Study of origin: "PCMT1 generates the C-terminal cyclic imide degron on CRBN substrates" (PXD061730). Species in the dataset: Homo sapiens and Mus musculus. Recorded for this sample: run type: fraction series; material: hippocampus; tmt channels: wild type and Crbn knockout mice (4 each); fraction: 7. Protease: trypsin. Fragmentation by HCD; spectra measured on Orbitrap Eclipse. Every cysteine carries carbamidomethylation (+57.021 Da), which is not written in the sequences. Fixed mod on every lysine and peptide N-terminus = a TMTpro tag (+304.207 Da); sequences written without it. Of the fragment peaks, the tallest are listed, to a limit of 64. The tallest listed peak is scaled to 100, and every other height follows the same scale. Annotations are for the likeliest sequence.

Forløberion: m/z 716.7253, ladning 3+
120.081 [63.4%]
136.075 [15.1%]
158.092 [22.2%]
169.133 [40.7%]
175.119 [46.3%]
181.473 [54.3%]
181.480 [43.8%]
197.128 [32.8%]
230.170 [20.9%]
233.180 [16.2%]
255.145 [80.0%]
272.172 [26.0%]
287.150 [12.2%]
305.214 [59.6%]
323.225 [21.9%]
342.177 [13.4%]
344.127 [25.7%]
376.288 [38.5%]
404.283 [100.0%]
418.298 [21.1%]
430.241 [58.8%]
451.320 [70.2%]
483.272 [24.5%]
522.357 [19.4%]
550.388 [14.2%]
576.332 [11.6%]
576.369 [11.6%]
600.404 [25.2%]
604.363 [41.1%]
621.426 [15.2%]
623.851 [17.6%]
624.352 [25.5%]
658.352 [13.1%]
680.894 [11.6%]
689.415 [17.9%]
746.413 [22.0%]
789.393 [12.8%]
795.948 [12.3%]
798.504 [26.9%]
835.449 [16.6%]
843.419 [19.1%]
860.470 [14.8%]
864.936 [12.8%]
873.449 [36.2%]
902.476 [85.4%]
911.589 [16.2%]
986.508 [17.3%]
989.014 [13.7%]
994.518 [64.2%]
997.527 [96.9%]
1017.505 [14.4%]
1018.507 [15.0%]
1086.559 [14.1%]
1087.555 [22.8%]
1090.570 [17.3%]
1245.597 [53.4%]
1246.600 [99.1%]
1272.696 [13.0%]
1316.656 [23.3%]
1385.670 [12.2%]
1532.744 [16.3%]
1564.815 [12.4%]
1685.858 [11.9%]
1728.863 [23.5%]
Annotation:
175.12	y1
272.17	y2
430.24	y4
658.35	y6
789.39	y7
902.48	y8
1017.51	y9
1245.60	y11
404.28	b1
600.40	b3
623.85	b8²⁺
158.09	y1-NH3
255.15	y2-NH3
342.18	y3-NH3
376.29	a1
344.13	internal PMD
120.08	imm(F)
305.21	whole tag
624.35	b8²⁺ M+1
1018.51	y9 M+1
Assignment: VPVFRPMDLMVEASPR 0.99
Elemental formula: C90[13C]7H159N23[15N]2O25S2
Calculated mass: 2147.1556 Da
Precursor mass error: -0.7 ppm
Share of listed intensity explained: 41%
Backbone bonds with an ion: 10 of 15